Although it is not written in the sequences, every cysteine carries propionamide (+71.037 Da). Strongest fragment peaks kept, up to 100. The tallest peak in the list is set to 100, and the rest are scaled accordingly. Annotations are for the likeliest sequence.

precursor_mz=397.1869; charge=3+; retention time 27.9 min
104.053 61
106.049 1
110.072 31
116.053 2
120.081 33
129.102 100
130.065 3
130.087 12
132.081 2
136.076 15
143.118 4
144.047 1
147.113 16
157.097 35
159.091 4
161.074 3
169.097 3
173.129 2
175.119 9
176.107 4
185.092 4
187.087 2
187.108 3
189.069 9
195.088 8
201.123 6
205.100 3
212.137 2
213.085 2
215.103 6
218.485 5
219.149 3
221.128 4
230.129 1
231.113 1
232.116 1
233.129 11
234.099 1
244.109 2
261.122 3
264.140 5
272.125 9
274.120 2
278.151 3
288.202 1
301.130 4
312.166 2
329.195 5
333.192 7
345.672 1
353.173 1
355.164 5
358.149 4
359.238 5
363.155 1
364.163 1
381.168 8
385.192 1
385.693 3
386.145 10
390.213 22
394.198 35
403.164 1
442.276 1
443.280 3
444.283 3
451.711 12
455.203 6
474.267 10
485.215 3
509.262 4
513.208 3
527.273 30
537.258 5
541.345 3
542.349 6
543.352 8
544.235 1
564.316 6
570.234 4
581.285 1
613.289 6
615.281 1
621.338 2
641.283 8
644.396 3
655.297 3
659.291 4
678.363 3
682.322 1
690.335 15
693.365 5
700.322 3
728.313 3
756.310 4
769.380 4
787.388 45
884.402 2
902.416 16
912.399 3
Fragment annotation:
m/z 147.113: y1 +K
m/z 333.192: y2 +W
m/z 390.213: y3 +G
m/z 527.273: y4 +H
m/z 264.140: y4²⁺
m/z 690.335: y5 +Y
m/z 345.672: y5²⁺
m/z 787.388: y6 +P
m/z 394.198: y6²⁺
m/z 902.416: y7 +D
m/z 451.711: y7²⁺
m/z 189.069: b2 +MG
m/z 403.164: b4 +VD
m/z 129.102: y1-H2O
m/z 130.087: y1-NH3
m/z 509.262: y4-H2O
m/z 884.402: y7-H2O
m/z 161.074: a2
m/z 157.097: int GV
m/z 185.092: int DP-CO
m/z 187.108: int VD-CO
m/z 195.088: int HG
m/z 213.085: int DP
m/z 215.103: int VD
m/z 233.129: int PY-CO
m/z 244.109: int GW
m/z 261.122: int PY
m/z 272.125: int GVD
m/z 301.130: int YH
m/z 358.149: int YHG
m/z 381.168: int HGW
m/z 455.203: int PYHG
m/z 513.208: int DPYH
m/z 641.283: int PYHGW
m/z 104.053: M immonium
m/z 110.072: H immonium
m/z 136.076: Y immonium
m/z 159.091: W immonium
Match: MGVDPYHGWK, firm, 99%
PTMs: none
Theoretical neutral mass: 1188.5386 Da
Observed mass: 1188.539 Da
Order not fixed by the main ion series: M1-G2

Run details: Proteins were cut into peptides with trypsin. MS/MS acquired on Q Exactive.